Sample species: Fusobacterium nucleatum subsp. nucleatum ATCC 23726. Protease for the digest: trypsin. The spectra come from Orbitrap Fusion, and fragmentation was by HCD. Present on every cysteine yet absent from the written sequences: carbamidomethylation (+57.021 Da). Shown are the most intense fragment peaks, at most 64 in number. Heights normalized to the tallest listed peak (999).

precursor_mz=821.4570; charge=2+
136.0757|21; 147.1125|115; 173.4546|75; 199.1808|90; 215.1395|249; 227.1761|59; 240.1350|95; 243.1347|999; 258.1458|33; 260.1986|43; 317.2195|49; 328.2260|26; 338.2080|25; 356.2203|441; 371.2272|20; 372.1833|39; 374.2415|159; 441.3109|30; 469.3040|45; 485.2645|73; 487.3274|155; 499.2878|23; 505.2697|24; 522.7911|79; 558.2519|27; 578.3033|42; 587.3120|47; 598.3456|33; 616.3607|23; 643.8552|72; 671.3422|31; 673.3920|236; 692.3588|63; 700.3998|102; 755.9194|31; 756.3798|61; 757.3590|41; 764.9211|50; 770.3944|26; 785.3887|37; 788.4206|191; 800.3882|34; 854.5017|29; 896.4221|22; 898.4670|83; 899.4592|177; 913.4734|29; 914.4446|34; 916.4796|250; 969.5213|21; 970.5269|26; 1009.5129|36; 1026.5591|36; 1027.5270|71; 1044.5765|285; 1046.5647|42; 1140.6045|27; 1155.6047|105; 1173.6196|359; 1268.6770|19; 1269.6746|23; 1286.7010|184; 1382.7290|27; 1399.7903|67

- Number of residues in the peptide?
  The peptide is 15 residues long.

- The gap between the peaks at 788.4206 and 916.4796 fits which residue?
  Gap: 128.0590 | Match: glutamine (Q) | Residue mass: 128.0586

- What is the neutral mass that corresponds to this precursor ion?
  Neutral mass: 1640.899 Da; formula: (m/z − 1.00728) × 2.

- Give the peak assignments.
  147.1125 -> y1, 199.1808 -> II-CO internal, 215.1395 -> a2, 227.1761 -> II internal, 240.1350 -> EK-H2O internal, 243.1347 -> b2, 258.1458 -> EK internal, 260.1986 -> y2, 317.2195 -> y3, 328.2260 -> a3, 338.2080 -> b3-H2O, 356.2203 -> b3, 374.2415 -> y4, 441.3109 -> a4, 469.3040 -> b4, 485.2645 -> b8^2+, 487.3274 -> y5, 499.2878 -> IEKQ internal, 505.2697 -> b9-NH3^2+, 522.7911 -> y10^2+, 578.3033 -> b10^2+, 587.3120 -> y11^2+, 598.3456 -> b5, 616.3607 -> y6, 643.8552 -> y12^2+, 673.3920 -> y7, 700.3998 -> y13^2+, 755.9194 -> y14-H2O^2+, 764.9211 -> y14^2+, 788.4206 -> y8, 854.5017 -> b7, 898.4670 -> y9-H2O, 899.4592 -> y9-NH3, 916.4796 -> y9, 969.5213 -> b8, 970.5269 -> b8 13C, 1009.5129 -> b9-NH3, 1026.5591 -> b9, 1044.5765 -> y10, 1155.6047 -> b10, 1173.6196 -> y11, 1268.6770 -> b11, 1269.6746 -> y12-NH3, 1286.7010 -> y12, 1382.7290 -> b13, 1399.7903 -> y13

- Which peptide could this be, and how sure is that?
  IEIIEKQDGELGGIK (0.99)

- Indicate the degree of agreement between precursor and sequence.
  By calculation the m/z is 821.4565, which means an error of +0.6 ppm.

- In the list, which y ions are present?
  y1, y2, y3, y4, y5, y6, y7, y8, y9, y10, y11, y12, y13 and y14.